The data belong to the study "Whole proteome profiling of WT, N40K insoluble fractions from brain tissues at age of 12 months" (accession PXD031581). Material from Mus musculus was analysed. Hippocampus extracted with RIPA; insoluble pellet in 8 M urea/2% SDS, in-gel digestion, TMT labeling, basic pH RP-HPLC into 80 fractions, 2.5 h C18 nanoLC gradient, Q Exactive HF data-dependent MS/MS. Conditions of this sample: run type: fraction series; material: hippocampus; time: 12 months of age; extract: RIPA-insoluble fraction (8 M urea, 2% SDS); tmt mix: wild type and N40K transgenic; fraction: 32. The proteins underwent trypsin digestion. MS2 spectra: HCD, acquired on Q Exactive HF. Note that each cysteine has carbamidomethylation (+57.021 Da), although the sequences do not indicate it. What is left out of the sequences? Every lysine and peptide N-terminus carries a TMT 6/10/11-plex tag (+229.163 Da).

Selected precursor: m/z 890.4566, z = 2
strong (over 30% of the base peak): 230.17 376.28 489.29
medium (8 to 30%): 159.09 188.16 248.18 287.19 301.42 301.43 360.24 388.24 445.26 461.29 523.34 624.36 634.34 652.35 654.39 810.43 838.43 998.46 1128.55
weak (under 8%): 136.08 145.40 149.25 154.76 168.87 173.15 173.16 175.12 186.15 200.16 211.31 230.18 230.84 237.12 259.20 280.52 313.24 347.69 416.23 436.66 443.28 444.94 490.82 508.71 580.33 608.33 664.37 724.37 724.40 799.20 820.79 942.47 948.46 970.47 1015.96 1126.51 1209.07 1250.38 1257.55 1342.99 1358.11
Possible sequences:
1) GTTYWCQMFK: 0.99
Chemical formula: C76[13C]8H124N16[15N]2O20S2
Precursor error: +5.4 ppm
Bonds covered: 9 of 9
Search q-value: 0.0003
Fragment ions:
136.08  Y immonium
159.09  W immonium
230.17  cleaved tag
259.20  a1
287.19  b1
360.24  a2
376.28  y1
388.24  b2
461.29  a3
489.29  b3
523.34  y2
624.36  a4
634.34  b4-H2O
652.35  b4
654.39  y3
810.43  a5
838.43  b5
942.47  y5
970.47  a6
998.46  b6
1126.51  b7
1128.55  y6
1257.55  b8